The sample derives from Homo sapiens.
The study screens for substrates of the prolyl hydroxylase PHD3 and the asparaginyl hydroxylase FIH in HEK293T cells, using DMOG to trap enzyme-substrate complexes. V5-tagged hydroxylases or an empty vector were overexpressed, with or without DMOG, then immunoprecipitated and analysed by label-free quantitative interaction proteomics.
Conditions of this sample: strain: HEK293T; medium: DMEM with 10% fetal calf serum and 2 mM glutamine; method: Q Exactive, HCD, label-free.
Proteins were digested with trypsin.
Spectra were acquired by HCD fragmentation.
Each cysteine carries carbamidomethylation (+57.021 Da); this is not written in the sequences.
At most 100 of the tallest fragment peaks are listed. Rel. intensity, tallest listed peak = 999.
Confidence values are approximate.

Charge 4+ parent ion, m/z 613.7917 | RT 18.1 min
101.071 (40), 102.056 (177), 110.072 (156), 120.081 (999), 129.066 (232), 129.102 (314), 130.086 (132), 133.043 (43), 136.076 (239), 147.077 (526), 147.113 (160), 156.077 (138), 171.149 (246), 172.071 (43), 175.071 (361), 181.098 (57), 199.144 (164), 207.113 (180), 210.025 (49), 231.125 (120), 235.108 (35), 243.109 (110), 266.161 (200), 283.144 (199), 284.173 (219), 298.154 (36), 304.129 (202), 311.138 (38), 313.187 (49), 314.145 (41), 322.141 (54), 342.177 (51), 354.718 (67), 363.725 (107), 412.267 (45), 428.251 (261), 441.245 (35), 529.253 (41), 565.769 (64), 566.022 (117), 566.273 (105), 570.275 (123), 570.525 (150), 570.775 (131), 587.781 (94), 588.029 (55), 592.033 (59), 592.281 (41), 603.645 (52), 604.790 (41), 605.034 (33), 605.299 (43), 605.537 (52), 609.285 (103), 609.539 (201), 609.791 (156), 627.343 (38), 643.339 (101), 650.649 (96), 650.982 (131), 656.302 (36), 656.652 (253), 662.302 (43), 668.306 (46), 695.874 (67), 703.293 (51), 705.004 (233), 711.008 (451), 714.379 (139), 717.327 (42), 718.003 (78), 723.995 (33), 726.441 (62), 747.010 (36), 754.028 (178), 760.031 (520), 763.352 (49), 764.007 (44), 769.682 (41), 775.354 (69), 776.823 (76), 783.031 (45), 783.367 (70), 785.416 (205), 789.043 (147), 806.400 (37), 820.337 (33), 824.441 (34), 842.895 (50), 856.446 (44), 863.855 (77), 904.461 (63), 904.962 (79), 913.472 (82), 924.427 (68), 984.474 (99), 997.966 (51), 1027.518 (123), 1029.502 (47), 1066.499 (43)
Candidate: SSFYCCKEHQRQDWKKHK
Posterior probability: 0.99
Modifications: only the fixed ones; Formula: C106H158N34O30S2; Calculated mass: 2451.1325 Da; Matched intensity: 60%; Bonds covered: 12 of 17; Protein: Egl nine homolog 1 (EGLN1, Q9GZT9); Protein positions: 38-55; Organism: Homo sapiens; Measured neutral mass: 2451.138 Da; Order not shown by the fragments: K7-E8, Q10-D13, W14-K15
What each peak is:
101.071 → imm(Q)
102.056 → imm(E)
110.072 → imm(H)
120.081 → imm(F)
129.102 → y_1-H2O
130.086 → y_1-NH3
133.043 → imm(C(cam))
136.076 → imm(Y)
147.077 → a_2
147.113 → y_1
175.071 → b_2
207.113 → internal SF-CO
235.108 → internal SF
266.161 → y_2-H2O
283.144 → internal FY-CO
284.173 → y_2
304.129 → b_3-H2O
311.138 → internal FY
322.141 → b_3
363.725 → y_5 2+
412.267 → y_3
570.275 → y_16 4+
570.525 → y_16 4+ iso1
570.775 → y_16 4+ iso2
592.033 → y_17 4+
592.281 → y_17 4+ iso1
609.285 → precursor-H2O 4+
609.539 → precursor-NH3 4+
609.791 → precursor-NH3 4+ iso1
627.343 → y_9 2+
656.652 → y_14 3+
695.874 → y_10 2+
711.008 → y_15 3+
726.441 → y_5
760.031 → y_16 3+
789.043 → y_17 3+
824.441 → y_12 2+
863.855 → b_13 2+
904.461 → y_13 2+
904.962 → y_13 2+ iso1
984.474 → y_14 2+